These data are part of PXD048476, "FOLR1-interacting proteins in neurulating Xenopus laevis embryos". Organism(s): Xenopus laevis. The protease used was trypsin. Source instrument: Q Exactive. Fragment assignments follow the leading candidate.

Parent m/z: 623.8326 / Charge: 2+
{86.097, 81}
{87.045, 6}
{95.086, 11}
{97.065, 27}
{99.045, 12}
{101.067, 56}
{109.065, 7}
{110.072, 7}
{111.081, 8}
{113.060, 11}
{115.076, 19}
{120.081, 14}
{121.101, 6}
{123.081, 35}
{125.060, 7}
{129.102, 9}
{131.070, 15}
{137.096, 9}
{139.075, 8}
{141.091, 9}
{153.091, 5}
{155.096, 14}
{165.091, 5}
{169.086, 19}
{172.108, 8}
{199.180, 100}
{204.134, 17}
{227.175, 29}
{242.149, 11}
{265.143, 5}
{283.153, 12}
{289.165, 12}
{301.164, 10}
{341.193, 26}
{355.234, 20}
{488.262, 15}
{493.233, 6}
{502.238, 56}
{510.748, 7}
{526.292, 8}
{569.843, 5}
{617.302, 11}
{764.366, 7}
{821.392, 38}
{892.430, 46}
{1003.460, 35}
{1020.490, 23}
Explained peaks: 204.134 is y2 +GK, 341.193 is y3 +H, 488.262 is y4 +F, 617.302 is y5 +E, 764.366 is y6 +F, 821.392 is y7 +G, 892.430 is y8 +A, 1020.490 is y9 +Q, 510.748 is y9++, 227.175 is b2 +LI, 355.234 is b3 +Q, 129.102 is y1-H2O, 1003.460 is y9-NH3, 502.238 is y9-NH3++, 199.180 is a2, 242.149 is internal IQ, 86.097 is immonium L/I, 110.072 is immonium H, 120.081 is immonium F
Assignment: LIQAGFEFHGK 0.99
Mods: none
Molecular formula: C59H87N15O15
Calculated mass: 1245.6506 Da
Intensity explained: 61%
Order not shown by the fragments: G10-K11